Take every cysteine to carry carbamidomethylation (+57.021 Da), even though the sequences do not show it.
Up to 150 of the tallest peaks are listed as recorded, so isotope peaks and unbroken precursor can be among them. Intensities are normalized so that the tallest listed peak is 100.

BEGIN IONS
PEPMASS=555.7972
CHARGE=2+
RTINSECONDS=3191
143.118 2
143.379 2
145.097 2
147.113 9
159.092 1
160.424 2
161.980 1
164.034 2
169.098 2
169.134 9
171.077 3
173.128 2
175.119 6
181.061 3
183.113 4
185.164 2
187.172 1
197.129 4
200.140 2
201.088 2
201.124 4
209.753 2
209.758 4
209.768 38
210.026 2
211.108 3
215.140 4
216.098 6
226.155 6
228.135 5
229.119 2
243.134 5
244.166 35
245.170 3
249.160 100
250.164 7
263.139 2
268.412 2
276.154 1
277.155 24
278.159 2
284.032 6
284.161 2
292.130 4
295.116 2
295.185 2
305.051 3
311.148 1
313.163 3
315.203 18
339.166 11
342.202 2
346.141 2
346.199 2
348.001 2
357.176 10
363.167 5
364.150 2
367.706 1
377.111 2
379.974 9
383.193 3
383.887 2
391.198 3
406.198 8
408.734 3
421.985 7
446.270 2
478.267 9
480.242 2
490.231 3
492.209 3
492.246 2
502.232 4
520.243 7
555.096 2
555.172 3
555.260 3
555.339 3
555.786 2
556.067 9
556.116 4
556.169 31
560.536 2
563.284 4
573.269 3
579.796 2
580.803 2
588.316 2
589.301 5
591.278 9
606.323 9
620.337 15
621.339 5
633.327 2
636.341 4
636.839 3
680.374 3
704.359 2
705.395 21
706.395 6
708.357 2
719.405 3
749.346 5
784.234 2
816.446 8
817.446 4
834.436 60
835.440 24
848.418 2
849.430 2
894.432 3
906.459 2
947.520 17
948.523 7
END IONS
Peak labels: y1 +K = 147.113, y2 +P = 244.166, y3 +A = 315.203, y4 +Y = 478.267, y5 +Q = 606.323, y6 +V = 705.395, y7 +E = 834.436, y8 +L = 947.520, b2 +YL = 277.155, b3 +E = 406.198, b5 +VQ = 633.327, y2-H2O = 226.155, y5-NH3 = 589.301, a2 = 249.160, int(AP) = 169.098, int(VQ-CO) = 200.140, int(EV-CO) = 201.124, int(EV-H2O) = 211.108, int(LE-CO) = 215.140, int(VQ) = 228.135, int(EV) = 229.119, int(LE) = 243.134, int(QY) = 292.130, int(EVQ-H2O) = 339.166, int(LEV) = 342.202, int(EVQ) = 357.176, int(QYA) = 363.167, int(VQY) = 391.198, int(EVQY) = 520.243, y2 13C = 245.170, a2 13C = 250.164, b2 13C = 278.159, y6 13C = 706.395, y7 13C = 835.440, y8 13C = 948.523
Top hit: YLEVQYAPK
Confidence: high
Modifications: none
Monoisotopic mass: 1109.5757 Da
Matched intensity: 58%
Bonds covered: 8 of 8
Species: Mus musculus
Precursor neutral mass: 1109.580 Da
Termini: one end was not made by the enzyme

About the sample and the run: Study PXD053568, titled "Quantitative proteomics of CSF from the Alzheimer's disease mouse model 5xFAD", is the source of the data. The sample was taken from Mus musculus. Conditions of this sample: material: cerebrospinal fluid. Enzyme: trypsin. The instrument in this experiment was Q Exactive HF; ions were fragmented by HCD.